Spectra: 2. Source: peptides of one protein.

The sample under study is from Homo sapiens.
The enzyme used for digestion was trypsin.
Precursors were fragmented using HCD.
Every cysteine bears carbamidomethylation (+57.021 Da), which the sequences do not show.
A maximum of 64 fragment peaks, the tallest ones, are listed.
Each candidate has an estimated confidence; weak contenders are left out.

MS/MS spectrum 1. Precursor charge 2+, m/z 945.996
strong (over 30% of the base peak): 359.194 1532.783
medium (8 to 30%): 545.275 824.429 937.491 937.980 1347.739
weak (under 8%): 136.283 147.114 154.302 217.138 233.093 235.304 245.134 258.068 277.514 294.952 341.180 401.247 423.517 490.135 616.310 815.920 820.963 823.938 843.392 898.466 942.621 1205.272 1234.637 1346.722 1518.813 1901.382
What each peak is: 147.114: y1; 359.194: y3; 545.275: y4; 616.310: y5; 1234.637: y10; 1347.739: y11; 1518.813: y13; 823.938: y14(2+); 245.134: b2; 1346.722: b12; 1532.783: b13; 341.180: y3-H2O; 217.138: a2; 937.491: p-NH3(2+)
Best hit: MLQGNLKETLFAWPDK
Estimated confidence: confident

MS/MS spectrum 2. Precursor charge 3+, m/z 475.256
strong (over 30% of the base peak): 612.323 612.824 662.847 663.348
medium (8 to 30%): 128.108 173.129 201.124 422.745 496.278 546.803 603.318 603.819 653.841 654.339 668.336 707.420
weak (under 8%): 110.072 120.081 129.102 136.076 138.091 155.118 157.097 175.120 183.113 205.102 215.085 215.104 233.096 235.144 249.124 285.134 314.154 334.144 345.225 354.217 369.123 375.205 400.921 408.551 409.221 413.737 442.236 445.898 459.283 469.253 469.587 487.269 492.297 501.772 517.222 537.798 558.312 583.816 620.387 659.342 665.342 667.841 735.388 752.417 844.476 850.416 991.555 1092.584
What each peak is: 175.120: y1; 345.225: y3; 492.297: y4; 620.387: y5; 707.420: y6; 354.217: y6(2+); 844.476: y7; 422.745: y7(2+); 991.555: y8; 496.278: y8(2+); 1092.584: y9; 546.803: y9(2+); 612.323: y10(2+); 408.551: y10(3+); 662.847: y11(2+); 442.236: y11(3+); 201.124: b2; 413.737: y7-H2O(2+); 487.269: y8-H2O(2+); 537.798: y9-H2O(2+); 603.318: y10-H2O(2+); 653.841: y11-H2O(2+); 654.339: y11-NH3(2+); 183.113: b2-H2O; 314.154: b3-H2O; 173.129: a2; 469.253: p-H2O(3+); 469.587: p-NH3(3+); 205.102: internal TM-CO; 215.085: internal TM-H2O; 233.096: internal TM; 249.124: internal TF; 285.134: internal FH; 334.144: internal TMT; 517.222: internal MTFH; 110.072: imm. H; 120.081: imm. F; 603.819: y10-H2O(2+) iso1; 612.824: y10(2+) iso1; 663.348: y11(2+) iso1
Best hit: VTMTFHSKFGIR
Estimated confidence: confident

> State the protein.
Cysteine dioxygenase type 1 (CDO1, Q16878).

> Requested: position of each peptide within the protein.
MLQGNLKETLFAWPDK (97-112), VTMTFHSKFGIR (177-188).

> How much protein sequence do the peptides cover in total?
28/200 residues (14%).